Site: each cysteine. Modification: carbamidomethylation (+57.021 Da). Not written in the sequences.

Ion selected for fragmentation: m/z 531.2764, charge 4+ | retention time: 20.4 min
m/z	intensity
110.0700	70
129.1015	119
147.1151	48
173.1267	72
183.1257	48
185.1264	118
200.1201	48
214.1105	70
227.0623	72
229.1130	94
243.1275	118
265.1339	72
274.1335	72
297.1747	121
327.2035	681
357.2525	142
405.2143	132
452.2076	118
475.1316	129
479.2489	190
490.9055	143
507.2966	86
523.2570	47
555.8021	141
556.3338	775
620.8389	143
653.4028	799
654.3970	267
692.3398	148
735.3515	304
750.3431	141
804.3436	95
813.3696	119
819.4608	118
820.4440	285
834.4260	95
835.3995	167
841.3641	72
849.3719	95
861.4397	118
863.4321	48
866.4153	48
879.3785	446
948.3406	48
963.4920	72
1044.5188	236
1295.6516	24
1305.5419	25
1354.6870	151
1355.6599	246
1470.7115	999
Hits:
#1 RRKPDQTLDEDDPGAAPLK (prob. 0.90)
PTMs: none; Elemental formula: C89H148N28O32; Monoisotopic mass: 2121.0814 Da; Share of listed intensity explained: 41%; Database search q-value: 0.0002; Observed mass: 2121.076 Da
Fragment annotation: 129.10 y(1)-H2O, 147.12 y(1), 327.20 b(5)(2+), 357.25 y(3), 475.13 internal-DEDD, 507.30 internal-PGAAPL, 555.80 b(9)(2+), 556.33 y(6), 653.40 b(5), 654.40 b(5)+i, 735.35 b(12)(2+), 866.42 y(9)-NH3, 1354.69 b(11)

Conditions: enzyme=trypsin.